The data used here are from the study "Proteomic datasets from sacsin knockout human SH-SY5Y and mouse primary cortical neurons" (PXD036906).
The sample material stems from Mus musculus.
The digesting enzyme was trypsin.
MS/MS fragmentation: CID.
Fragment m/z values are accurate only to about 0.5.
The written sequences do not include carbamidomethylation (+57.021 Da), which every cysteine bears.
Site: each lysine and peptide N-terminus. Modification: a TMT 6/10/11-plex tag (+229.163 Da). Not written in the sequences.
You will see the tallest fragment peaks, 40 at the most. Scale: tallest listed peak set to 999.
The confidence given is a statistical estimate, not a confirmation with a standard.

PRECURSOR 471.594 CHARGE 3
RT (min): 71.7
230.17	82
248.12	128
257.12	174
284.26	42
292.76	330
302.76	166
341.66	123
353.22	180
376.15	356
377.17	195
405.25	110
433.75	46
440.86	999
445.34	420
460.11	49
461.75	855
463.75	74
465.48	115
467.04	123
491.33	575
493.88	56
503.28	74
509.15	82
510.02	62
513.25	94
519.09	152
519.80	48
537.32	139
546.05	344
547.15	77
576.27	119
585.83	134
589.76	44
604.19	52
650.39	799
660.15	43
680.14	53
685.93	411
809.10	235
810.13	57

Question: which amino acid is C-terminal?
Lysine (K).

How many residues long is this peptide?
Peptide length = 8 residues.

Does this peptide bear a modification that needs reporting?
No.

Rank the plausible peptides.
FSSEELDK (99%)

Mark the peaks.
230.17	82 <none>
248.12	128 <none>
257.12	174 <none>
284.26	42 <none>
292.76	330 <none>
302.76	166 <y3(2+)>
341.66	123 <none>
353.22	180 <none>
376.15	356 <y1>
377.17	195 <none>
405.25	110 <b5(2+)>
433.75	46 <none>
440.86	999 <none>
445.34	420 <none>
460.11	49 <none>
461.75	855 <b6(2+)>
463.75	74 <none>
465.48	115 <prec-H2O(3+)>
467.04	123 <none>
491.33	575 <y2>
493.88	56 <none>
503.28	74 <none>
509.15	82 <none>
510.02	62 <none>
513.25	94 <none>
519.09	152 <b7(2+) or y7(2+)>
519.80	48 <none>
537.32	139 <none>
546.05	344 <none>
547.15	77 <none>
576.27	119 <none>
585.83	134 <none>
589.76	44 <none>
604.19	52 <y3>
650.39	799 <none>
660.15	43 <none>
680.14	53 <b4>
685.93	411 <none>
809.10	235 <none>
810.13	57 <none>

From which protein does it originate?
Alpha-2-macroglobulin receptor-associated protein (Lrpap1, P55302), residues 167 to 174.

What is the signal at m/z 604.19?
Identity of m/z 604.19: y3 - the last 3 residues (LDK), charge 1+.